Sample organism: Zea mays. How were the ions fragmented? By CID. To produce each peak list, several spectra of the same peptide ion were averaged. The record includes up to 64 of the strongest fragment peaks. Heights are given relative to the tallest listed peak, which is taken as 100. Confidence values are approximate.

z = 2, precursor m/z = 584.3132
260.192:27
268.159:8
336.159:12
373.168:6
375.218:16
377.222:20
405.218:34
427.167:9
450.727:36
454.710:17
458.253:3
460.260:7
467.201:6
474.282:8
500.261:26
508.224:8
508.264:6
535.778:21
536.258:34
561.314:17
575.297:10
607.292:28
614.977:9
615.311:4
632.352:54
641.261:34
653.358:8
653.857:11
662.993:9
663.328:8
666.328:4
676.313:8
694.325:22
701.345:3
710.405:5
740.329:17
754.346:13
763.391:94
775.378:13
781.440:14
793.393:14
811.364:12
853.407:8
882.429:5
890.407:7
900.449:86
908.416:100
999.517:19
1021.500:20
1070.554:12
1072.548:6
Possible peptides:
#1 PAVHMASVDLK - near certain
Mods: none | Chemical formula: C51H86N14O15S | Monoisotopic mass: 1166.6118 Da | Cleavages seen: 10 of 10
Labelled peaks:
* 908.416 = b9
* 763.391 = y7
* 900.449 = y8
* 632.352 = y6
* 450.727 = y8++
* 536.258 = b5
* 405.218 = b4
* 607.292 = b6
* 260.192 = y2
* 500.261 = y9++
* 694.325 = b7
* 535.778 = y10++
* 1021.500 = b10
* 377.222 = a4
* 999.517 = y9
* 561.314 = y5
* 454.710 = b9++
* 375.218 = y3
* 793.393 = b8
* 775.378 = b8-H2O
* 1070.554 = y10
* 575.297 = parent-H2O++
* 427.167 = internal HMAS
* 268.159 = b3
* 676.313 = b7-H2O
* 474.282 = y4
* 890.407 = b9-H2O
* 373.168 = internal ASVD
* 508.264 = a5
* 882.429 = y8-H2O
* 666.328 = a7